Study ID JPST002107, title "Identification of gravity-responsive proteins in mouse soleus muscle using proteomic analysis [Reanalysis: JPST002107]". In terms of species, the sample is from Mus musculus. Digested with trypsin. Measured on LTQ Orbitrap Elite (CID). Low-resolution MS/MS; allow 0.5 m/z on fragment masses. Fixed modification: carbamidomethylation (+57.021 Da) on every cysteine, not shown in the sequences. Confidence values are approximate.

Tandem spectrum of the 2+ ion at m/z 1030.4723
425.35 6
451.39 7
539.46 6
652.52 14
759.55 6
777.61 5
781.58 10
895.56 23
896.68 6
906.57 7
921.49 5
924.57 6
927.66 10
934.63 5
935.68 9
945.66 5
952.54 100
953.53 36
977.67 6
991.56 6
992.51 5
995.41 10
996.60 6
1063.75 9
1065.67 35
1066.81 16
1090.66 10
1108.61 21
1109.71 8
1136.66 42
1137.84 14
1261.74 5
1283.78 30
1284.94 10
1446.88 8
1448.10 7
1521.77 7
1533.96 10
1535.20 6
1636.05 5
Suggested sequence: YAEYSYFALGNELNSYR
Estimated probability: 0.99
Calculated mass: 2058.9323 Da; Error: -1.1 ppm; Share of listed intensity explained: 87%; Bond coverage: 11 of 16; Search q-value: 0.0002; Protein: Angiopoietin-related protein 7 (Angptl7, Q8R1Q3); Position in protein: 223-239; Species: Mus musculus
Assigned peaks: y3 at 425.35; y4 at 539.46; y5 at 652.52; y6 at 781.58; y7 at 895.56; y8 at 952.54; y9 at 1065.67; y10 at 1136.66; y11 at 1283.78; y12 at 1446.88; y13 at 1533.96; b6 at 777.61; b7 at 924.57; b8 at 995.41; b9 at 1108.61; b13 at 1521.77; b14 at 1636.05; y8-H2O at 934.63; b6-H2O at 759.55; b7-H2O at 906.57; b8-H2O at 977.67; b9-H2O at 1090.66; b11-H2O at 1261.74; y7 M+1 at 896.68; y8 M+1 at 953.53; b8 M+1 at 996.60; y9 M+1 at 1066.81; b9 M+1 at 1109.71; y10 M+1 at 1137.84; y11 M+1 at 1284.94